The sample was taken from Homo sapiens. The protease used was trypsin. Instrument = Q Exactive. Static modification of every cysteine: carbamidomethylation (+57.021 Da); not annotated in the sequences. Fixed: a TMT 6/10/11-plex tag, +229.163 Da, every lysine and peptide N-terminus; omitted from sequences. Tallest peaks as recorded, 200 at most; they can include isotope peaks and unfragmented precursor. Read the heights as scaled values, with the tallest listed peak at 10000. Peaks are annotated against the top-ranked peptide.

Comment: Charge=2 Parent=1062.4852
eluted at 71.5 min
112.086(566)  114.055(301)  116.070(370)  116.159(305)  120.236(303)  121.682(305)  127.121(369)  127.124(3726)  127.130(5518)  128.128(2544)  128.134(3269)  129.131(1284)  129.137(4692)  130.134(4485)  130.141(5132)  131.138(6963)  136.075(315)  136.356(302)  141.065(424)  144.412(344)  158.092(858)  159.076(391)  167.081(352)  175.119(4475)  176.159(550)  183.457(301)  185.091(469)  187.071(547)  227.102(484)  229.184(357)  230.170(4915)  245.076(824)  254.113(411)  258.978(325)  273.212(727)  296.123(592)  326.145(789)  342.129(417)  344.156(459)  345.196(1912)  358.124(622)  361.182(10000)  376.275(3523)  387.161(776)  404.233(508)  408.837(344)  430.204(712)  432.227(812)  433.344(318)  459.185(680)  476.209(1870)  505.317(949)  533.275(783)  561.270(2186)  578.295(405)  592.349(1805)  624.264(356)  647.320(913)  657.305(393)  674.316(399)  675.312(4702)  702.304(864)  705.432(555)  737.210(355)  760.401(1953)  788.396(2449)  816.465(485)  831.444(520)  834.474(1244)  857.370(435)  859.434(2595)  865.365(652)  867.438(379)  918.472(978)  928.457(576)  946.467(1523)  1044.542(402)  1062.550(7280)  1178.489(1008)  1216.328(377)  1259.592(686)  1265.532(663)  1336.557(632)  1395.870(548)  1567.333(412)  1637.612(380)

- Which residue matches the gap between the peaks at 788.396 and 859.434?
  Measured gap 71.038 versus residue mass 71.037: a match to alanine (A).

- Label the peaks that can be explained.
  {"361.182": "y3", "131.138": "tag reporter", "127.130": "tag reporter", "130.141": "tag reporter", "230.170": "whole tag", "675.312": "b4", "129.137": "tag reporter", "130.134": "tag reporter", "175.119": "y1", "127.124": "tag reporter", "128.134": "tag reporter", "859.434": "b6", "128.128": "tag reporter", "788.396": "b5", "561.270": "b3", "760.401": "a5", "345.196": "b1", "476.209": "y4", "946.467": "b7", "129.131": "tag reporter", "1178.489": "y10", "918.472": "a7", "647.320": "a4", "702.304": "y6", "158.092": "y1-17", "245.076": "EN[Deamidated] internal", "432.227": "b2", "533.275": "a3", "1259.592": "b10", "459.185": "y4-17", "1265.532": "y11", "865.365": "y7", "1336.557": "y12", "928.457": "b7-18", "112.086": "imm. R-17", "187.071": "GE internal", "831.444": "a6", "404.233": "a2", "227.102": "PE internal", "185.091": "SP internal", "344.156": "y3-17", "141.065": "AS-18 internal", "342.129": "PEN[Deamidated] internal", "657.305": "b4-18", "159.076": "AS internal", "127.121": "tag reporter", "624.264": "y11-18(2+)", "167.081": "SP-18 internal", "136.075": "imm. Y"}

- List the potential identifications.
  DSENLASPSEYPEN[Deamidated]GER (99%)

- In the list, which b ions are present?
  b1, b2, b3, b4, b5, b6, b7 and b10.

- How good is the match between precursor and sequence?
  m/z calculated: 1062.4820. Resulting error: +3.0 ppm.

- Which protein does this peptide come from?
  Nuclear pore complex protein Nup98-Nup96 (NUP98, P52948), residues 617 to 633.

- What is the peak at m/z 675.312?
  m/z 675.312 corresponds to b4, i.e. the first 4 residues (DSEN), charge 1+.